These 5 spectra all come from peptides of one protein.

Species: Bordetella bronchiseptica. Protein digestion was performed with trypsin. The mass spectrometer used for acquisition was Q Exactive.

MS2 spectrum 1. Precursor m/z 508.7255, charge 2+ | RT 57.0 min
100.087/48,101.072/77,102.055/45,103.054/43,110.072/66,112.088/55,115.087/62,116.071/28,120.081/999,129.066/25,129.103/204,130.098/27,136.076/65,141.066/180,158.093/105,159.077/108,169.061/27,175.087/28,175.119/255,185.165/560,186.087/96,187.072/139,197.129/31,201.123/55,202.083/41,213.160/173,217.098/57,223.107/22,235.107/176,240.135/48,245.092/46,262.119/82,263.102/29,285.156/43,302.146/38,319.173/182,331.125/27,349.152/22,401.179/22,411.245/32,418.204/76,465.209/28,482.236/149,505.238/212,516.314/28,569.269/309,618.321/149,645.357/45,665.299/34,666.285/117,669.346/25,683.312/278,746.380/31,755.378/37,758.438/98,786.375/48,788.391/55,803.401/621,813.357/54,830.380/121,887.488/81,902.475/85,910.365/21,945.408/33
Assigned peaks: {"175.119": "y1", "319.173": "y3", "482.236": "y4", "569.269": "y5", "683.312": "y6", "830.380": "y7", "945.408": "y8", "187.072": "b2", "158.093": "y1-NH3", "302.146": "y3-NH3", "465.209": "y4-NH3", "665.299": "y6-H2O", "666.285": "y6-NH3", "813.357": "y7-NH3", "169.061": "b2-H2O", "159.077": "a2", "202.083": "int NS", "235.107": "int DF-CO", "262.119": "int FN", "263.102": "int DF", "349.152": "int FNS", "112.088": "immonium R-NH3", "120.081": "immonium F", "136.076": "immonium Y"}
First choice: ADFNSYGSR (prob. 0.99)
Probably mixed in: IVGQLSGGER, 2+, precursor 508.28. Ions: b2 213.160, y4 418.204, y5 505.238, y6 618.321, y7 746.380, y8 803.401, y9 902.475

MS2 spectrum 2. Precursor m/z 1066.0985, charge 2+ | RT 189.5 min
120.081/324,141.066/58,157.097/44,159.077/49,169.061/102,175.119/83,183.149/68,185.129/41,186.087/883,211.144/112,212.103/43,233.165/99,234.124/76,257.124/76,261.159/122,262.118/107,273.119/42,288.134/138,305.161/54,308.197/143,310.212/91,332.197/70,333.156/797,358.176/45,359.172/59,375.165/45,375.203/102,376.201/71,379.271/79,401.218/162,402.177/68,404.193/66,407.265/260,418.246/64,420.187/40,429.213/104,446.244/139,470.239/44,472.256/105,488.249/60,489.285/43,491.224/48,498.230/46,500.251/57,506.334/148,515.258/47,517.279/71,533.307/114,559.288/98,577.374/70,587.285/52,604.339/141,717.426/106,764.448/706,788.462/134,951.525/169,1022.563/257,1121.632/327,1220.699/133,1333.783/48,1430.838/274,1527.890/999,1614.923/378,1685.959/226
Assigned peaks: {"175.119": "y1", "533.307": "y5", "604.339": "y6", "717.426": "y7", "788.462": "y8", "951.525": "y9", "1022.563": "y10", "1121.632": "y11", "1220.699": "y12", "1333.783": "y13", "1430.838": "y14", "1527.890": "y15", "764.448": "y15²⁺", "1614.923": "y16", "1685.959": "y17", "186.087": "b2", "333.156": "b3", "446.244": "b4", "517.279": "b5", "169.061": "b2-NH3", "429.213": "b4-NH3", "500.251": "b5-NH3", "587.285": "b6-NH3", "305.161": "a3", "418.246": "a4", "489.285": "a5", "141.066": "int AS-H2O", "159.077": "int AS", "183.149": "int PL-CO", "185.129": "int LA", "211.144": "int PL", "233.165": "int FL-CO", "234.124": "int NF-CO", "261.159": "int FL", "262.118": "int NF", "308.197": "int PPL", "310.212": "int PLV", "332.197": "int FLA", "375.203": "int NFL", "407.265": "int PPLV", "506.334": "int PPLVV", "577.374": "int PPLVVA", "120.081": "immonium F"}
First choice: ANFLASPPLVVAYALAGTVTR (prob. 0.99)

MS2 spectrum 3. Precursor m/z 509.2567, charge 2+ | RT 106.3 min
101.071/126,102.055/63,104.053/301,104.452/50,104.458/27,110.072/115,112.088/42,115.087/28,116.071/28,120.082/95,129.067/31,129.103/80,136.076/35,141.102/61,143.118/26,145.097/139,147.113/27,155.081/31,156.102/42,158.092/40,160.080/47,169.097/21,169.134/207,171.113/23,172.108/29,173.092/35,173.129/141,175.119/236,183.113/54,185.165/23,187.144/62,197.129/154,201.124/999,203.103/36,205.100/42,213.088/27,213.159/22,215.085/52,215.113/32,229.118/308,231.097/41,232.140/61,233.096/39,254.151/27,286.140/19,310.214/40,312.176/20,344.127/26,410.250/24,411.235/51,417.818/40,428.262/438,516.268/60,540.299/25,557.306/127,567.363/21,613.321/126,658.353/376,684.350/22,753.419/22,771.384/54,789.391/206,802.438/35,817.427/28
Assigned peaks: {"175.119": "y1", "232.140": "y2", "428.262": "y4", "557.306": "y5", "658.353": "y6", "789.391": "y7", "229.118": "b2", "158.092": "y1-NH3", "215.113": "y2-NH3", "410.250": "y4-H2O", "411.235": "y4-NH3", "771.384": "y7-H2O", "201.124": "a2", "169.134": "int PV-CO", "197.129": "int PV", "203.103": "int TE-CO", "205.100": "int MT-CO", "213.088": "int TE-H2O", "215.085": "int MT-H2O", "231.097": "int TE", "233.096": "int MT", "254.151": "int PVG", "102.055": "immonium E", "104.053": "immonium M", "112.088": "immonium R-NH3"}
First choice: DLMTEPVGR (prob. 0.99)

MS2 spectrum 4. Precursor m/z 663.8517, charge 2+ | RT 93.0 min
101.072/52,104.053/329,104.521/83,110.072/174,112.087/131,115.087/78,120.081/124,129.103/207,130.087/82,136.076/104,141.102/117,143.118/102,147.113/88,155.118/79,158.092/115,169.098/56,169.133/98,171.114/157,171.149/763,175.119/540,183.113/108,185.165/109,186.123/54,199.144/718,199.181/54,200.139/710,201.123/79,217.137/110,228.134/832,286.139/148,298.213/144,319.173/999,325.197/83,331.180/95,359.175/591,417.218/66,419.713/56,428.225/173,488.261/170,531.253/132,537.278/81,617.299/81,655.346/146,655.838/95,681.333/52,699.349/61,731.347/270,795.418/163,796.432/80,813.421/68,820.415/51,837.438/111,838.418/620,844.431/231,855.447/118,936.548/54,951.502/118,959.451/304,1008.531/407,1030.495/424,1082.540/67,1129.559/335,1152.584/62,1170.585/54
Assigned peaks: {"175.119": "y1", "319.173": "y3", "531.253": "y5", "855.447": "y8", "428.225": "y8²⁺", "228.134": "b2", "359.175": "b3", "1008.531": "b9", "1152.584": "b11", "158.092": "y1-NH3", "837.438": "y8-H2O", "838.418": "y8-NH3", "419.713": "y8-NH3²⁺", "951.502": "y9-NH3", "1082.540": "y10-NH3", "200.139": "a2", "331.180": "a3", "141.102": "int PA-CO", "169.098": "int PA", "325.197": "int PAR", "537.278": "int PARPD", "104.053": "immonium M", "112.087": "immonium R-NH3"}
First choice: NLMIPARPDGSR (prob. 0.99)
Probably mixed in: VVVADINEAGGQR, 2+, precursor 664.35. Ions: b2 199.144, b3 298.213, y4 417.218, y5 488.261, y6 617.299, y7 731.347, y8 844.431, y9 959.451, y10 1030.495, y11 1129.559

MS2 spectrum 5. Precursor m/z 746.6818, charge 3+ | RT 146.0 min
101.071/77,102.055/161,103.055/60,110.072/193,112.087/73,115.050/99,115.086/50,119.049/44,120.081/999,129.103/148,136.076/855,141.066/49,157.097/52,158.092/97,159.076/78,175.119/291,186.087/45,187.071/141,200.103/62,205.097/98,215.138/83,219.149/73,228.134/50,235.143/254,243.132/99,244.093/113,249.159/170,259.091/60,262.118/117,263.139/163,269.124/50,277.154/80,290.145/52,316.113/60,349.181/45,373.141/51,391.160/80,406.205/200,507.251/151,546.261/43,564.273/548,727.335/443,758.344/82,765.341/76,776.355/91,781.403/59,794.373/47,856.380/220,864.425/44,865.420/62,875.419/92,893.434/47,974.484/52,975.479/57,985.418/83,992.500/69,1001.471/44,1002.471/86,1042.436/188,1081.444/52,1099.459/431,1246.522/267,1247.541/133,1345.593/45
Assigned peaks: {"175.119": "y1", "349.181": "y3", "406.205": "y4", "507.251": "y5", "564.273": "y6", "727.335": "y7", "856.380": "y8", "985.418": "y9", "1042.436": "y10", "1099.459": "y11", "1246.522": "y12", "1345.593": "y13", "263.139": "b2", "794.373": "b8", "893.434": "b9", "992.500": "b10", "158.092": "y1-NH3", "546.261": "y6-H2O", "1081.444": "y11-H2O", "776.355": "b8-H2O", "875.419": "b9-H2O", "974.484": "b10-H2O", "975.479": "b10-NH3", "235.143": "a2", "115.050": "int GG", "141.066": "int GT-H2O", "159.076": "int GT", "186.087": "int QG", "187.071": "int GE", "200.103": "int AQ", "205.097": "int FG", "244.093": "int GGE", "259.091": "int EE", "262.118": "int FGG", "316.113": "int GEE", "391.160": "int FGGE", "101.071": "immonium Q", "102.055": "immonium E", "112.087": "immonium R-NH3", "120.081": "immonium F", "136.076": "immonium Y"}
First choice: YVAQGTSSVVFGGEEYGTGSSR (prob. 0.99)

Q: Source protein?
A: Aconitate hydratase (acnA_2, A0ABR4RDX1).

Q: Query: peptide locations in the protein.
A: ANFLASPPLVVAYALAGTVTR (548-568), DLMTEPVGR (569-577), ADFNSYGSR (703-711), NLMIPARPDGSR (730-741), YVAQGTSSVVFGGEEYGTGSSR (765-786).

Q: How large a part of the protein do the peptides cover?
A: 73 of 901 residues; coverage 8%.